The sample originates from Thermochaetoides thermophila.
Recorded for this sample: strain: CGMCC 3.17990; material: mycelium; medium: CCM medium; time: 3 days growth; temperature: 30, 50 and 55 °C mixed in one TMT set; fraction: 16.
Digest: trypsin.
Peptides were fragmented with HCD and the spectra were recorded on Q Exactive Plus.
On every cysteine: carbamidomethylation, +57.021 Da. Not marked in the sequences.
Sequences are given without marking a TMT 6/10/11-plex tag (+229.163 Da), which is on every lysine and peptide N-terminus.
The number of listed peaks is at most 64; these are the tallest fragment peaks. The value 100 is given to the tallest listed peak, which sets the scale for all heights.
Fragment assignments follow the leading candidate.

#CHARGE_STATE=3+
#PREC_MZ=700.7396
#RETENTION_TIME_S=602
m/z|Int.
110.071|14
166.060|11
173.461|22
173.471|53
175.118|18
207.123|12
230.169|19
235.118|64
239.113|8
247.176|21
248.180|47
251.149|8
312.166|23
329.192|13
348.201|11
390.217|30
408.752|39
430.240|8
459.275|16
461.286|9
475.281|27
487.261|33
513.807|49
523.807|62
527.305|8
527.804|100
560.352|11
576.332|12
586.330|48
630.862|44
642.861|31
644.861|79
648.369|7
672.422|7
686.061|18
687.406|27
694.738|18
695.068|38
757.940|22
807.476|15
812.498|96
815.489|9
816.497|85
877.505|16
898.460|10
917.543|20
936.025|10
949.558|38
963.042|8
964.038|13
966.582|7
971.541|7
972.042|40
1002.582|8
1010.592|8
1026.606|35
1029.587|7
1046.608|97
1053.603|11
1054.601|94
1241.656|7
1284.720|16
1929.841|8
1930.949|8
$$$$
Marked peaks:
ion	m/z
imm H	110.071
y1	175.118
int. HP-CO	207.123
cleaved tag	230.169
int. HP	235.118
int. TH	239.113
int. HI	251.149
y3-NH3	312.166
y3	329.192
int. PHI	348.201
b3^2	408.752
y4	430.240
b4^2	459.275
int. PHII	461.286
y9^2	475.281
y5	487.261
y10^2	523.807
b5^2	527.804
int. PHIIV	560.352
b6^2	576.332
y6	586.330
y12^2	642.861
b7^2	644.861
precursor-H2O^3	694.738
precursor-NH3^3	695.068
b9^2	757.940
b10^2	807.476
y8	812.498
b3	816.497
b12-H2O^2	877.505
b4	917.543
y9	949.558
a5	1026.606
y10-NH3	1029.587
y10	1046.608
b5	1054.601
y12	1284.720
Match: NKDTHPHIIVGTPGR
Chance of being right: 99%
Source protein: ATP-dependent RNA helicase SUB2 (CTHT_0012740, G0S189)
Position in protein: 168-182